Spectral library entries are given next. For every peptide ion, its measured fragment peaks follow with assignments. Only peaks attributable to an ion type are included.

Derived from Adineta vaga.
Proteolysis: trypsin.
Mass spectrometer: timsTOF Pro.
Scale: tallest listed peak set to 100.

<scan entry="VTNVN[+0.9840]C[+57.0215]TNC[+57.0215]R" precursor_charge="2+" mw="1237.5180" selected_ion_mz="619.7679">
<masses>825.297 1038.410 710.272 924.366 297.158 550.242 611.261 315.166 808.275 561.728 386.240 1139.458 807.291 414.236 449.196 529.259 693.241 570.237 519.708 689.299</masses>
<heights>100 30 25 23 13 13 13 10 8 7 6 6 4 4 3 3 3 2 2 2</heights>
<ann>"y6" "y8" "y5" "y7" "b3-H2O" "y4" "prec-NH3^2+" "b3" "y6-NH3" "y9-NH3^2+" "a4" "y9" "y6-H2O" "b4" "y3" "b5" "y5-NH3" "y9^2+" "y8^2+" "b6"</ann>
</scan>
How sure: confident